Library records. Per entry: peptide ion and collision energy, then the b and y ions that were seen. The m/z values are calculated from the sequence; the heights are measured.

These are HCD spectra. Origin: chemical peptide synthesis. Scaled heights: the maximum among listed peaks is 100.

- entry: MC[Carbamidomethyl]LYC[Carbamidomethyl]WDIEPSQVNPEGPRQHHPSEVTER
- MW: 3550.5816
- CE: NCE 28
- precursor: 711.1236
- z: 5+
m/e,relative abundance,ion
175.119,25,y1
292.078,18,b2
405.162,26,b3
409.206,20,y7(2+)
477.736,12,y8(2+)
568.226,11,b4
585.956,19,y15(3+)
623.970,23,y16(3+)
656.993,10,y17(3+)
699.679,12,y18(3+)
720.352,6,y6
728.256,13,b5
728.690,19,y19(3+)
761.040,100,y20(3+)
765.382,36,y13(2+)
804.055,6,y21(3+)
817.405,58,y7
829.903,9,y14(2+)
878.430,80,y15(2+)
935.451,61,y16(2+)
954.464,13,y8
984.985,23,y17(2+)
1029.363,35,b7
1092.531,22,y19(2+)
1141.057,9,y20(2+)
END

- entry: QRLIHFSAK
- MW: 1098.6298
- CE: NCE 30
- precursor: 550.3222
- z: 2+
m/e,relative abundance,ion
147.113,100,y1
218.150,54,y2
305.182,68,y3
324.701,55,b5(2+)
398.235,46,b6(2+)
441.751,86,b7(2+)
452.250,43,y4
477.269,50,b8(2+)
511.335,45,b4
589.309,26,y5
648.394,75,b5
795.462,38,b6
882.494,22,b7
953.532,42,b8
END

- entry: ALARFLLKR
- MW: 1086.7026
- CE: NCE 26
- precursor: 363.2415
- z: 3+
m/e,relative abundance,ion
175.119,7,y1
185.128,4,b2
206.637,1,b4(2+)
208.653,1,y3(2+)
280.171,1,b5(2+)
303.214,5,y2
336.713,1,b6(2+)
338.729,1,y5(2+)
412.267,1,b4
416.298,9,y3
416.779,2,y6(2+)
452.298,100,y7(2+)
508.840,47,y8(2+)
529.382,1,y4
559.335,3,b5
672.419,3,b6
676.450,1,y5
785.503,1,b7
END

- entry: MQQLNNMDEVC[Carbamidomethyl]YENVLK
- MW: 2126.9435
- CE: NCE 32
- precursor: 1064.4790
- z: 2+
m/e,relative abundance,ion
147.113,17,y1
260.106,100,b2
260.197,33,y2
359.265,6,y3
388.165,93,b3
473.308,33,y4
501.249,14,b4
602.351,22,y5
765.414,26,y6
925.445,59,y7
1024.513,20,y8
1153.556,21,y9
1268.583,40,y10
1399.623,18,y11
1513.666,20,y12
1627.709,21,y13
END